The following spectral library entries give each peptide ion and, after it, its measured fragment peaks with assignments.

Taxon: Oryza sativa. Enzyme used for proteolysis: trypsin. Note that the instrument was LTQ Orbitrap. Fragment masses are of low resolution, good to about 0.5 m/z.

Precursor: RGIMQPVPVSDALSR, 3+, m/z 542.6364
169.21	3	?
293.54	2	?
342.13	14	b6++
369.15	2	?
374.44	2	?
377.63	20	?
391.64	88	b7++
422.74	41	y8++
423.42	3	?
429.37	2	?
458.30	2	b4
475.38	2	?
490.62	4	?
504.84	3	?
507.32	4	?
515.80	4	?
518.92	4	?
525.38	2	?
530.30	7	?
531.16	2	?
532.98	8	?
533.81	6	?
570.29	2	?
584.72	2	?
586.19	38	b5
590.83	3	b11++
634.42	3	?
639.83	2	?
648.38	3	y6
659.26	3	?
697.08	2	?
705.46	34	?
706.42	7	?
747.16	2	?
755.87	11	?
757.05	4	?
761.04	9	?
763.54	2	?
782.53	23	b7
844.41	100	y8
How sure: 0.99

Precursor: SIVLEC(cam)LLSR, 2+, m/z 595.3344
173.03	25	a2
262.11	61	y2
296.01	14	?
300.20	44	b3
326.91	17	?
375.38	28	y3
413.08	11	b4
419.40	23	?
424.17	12	?
424.92	12	?
448.33	11	?
467.46	17	?
478.17	17	?
481.46	19	?
482.22	26	?
495.31	41	y8++
496.27	32	?
507.33	12	?
514.06	24	?
524.18	27	b5-H2O
541.38	12	?
542.26	23	b5
545.11	21	?
546.08	11	?
549.56	15	?
566.09	15	?
577.33	67	?
578.27	20	?
581.38	12	?
648.53	75	y5
684.09	19	?
732.72	13	?
733.33	11	?
777.42	70	y6
781.40	17	?
890.41	100	y7
910.13	88	?
928.26	46	?
989.56	33	y8
997.78	12	?
How sure: 0.99

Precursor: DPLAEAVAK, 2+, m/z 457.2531
147.24	2	?
167.01	2	?
175.08	5	?
185.17	10	a2
195.26	2	?
196.16	2	?
213.09	12	b2
218.23	6	y2
288.07	3	?
308.21	9	b3-H2O
317.23	2	y3
325.49	2	?
326.22	43	b3
327.28	2	?
327.97	2	?
351.34	15	y7++
369.12	2	?
388.40	11	y4
397.19	32	b4
399.78	20	y8++
418.77	10	?
439.10	5	?
439.82	6	?
440.61	2	?
448.05	24	p-H2O++
499.34	2	y5-H2O
517.24	53	y5
518.43	2	y5 M+1
526.14	8	b5
588.20	100	y6
589.12	2	y6 M+1
597.37	5	b6
607.22	2	?
696.25	13	b7
700.47	2	?
701.26	43	y7
702.25	3	y7 M+1
720.15	4	?
766.89	4	?
767.52	8	b8
How sure: 0.99